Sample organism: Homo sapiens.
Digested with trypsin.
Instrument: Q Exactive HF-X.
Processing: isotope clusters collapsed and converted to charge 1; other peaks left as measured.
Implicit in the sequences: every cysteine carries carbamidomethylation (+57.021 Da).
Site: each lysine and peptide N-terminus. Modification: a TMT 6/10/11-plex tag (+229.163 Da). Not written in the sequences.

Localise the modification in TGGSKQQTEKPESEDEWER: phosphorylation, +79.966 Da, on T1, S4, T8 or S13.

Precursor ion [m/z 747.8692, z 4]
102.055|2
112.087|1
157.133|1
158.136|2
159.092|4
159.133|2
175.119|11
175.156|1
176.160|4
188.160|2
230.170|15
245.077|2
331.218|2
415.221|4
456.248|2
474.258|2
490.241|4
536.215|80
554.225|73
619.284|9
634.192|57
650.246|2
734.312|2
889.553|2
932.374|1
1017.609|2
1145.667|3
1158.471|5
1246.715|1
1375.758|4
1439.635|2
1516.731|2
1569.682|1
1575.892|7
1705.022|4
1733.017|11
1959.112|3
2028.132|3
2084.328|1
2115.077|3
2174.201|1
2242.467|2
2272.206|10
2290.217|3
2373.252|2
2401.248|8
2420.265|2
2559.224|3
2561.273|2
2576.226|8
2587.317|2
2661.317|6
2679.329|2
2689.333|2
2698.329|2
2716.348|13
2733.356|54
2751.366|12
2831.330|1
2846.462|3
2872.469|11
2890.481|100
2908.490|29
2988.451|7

Take b9 at 1375.758, b10 at 1733.017 and b12 at 1959.112: this evidence fits S13 and not T8. The evidence from b7 at 1145.667, b9 at 1375.758 and b10 at 1733.017 fits S13 and not S4. Supporting ion data: b7 at 1145.667, b9 at 1375.758 and b10 at 1733.017. Fit: S13, not T1. TGGSKQQTEKPES(+79.97)EDEWER, with S13 as the site.

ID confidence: 0.99
Fragment annotation: [(102.055, "Imm-E"), (112.087, "Imm-R-NH3"), (159.092, "Imm-W"), (175.119, "y1"), (230.170, "cleaved tag"), (331.218, "b1"), (490.241, "y3"), (619.284, "y4"), (734.312, "y5"), (889.553, "b5"), (932.374, "y7-H3PO4"), (1017.609, "b6"), (1145.667, "b7"), (1158.471, "y9-H3PO4"), (1246.715, "b8"), (1375.758, "b9"), (1705.022, "a10"), (1733.017, "b10"), (1959.112, "b12"), (2028.132, "b13-H3PO4"), (2272.206, "b15-H3PO4"), (2401.248, "b16-H3PO4"), (2587.317, "b17-H3PO4"), (2716.348, "b18-H3PO4"), (2988.451, "precursor")]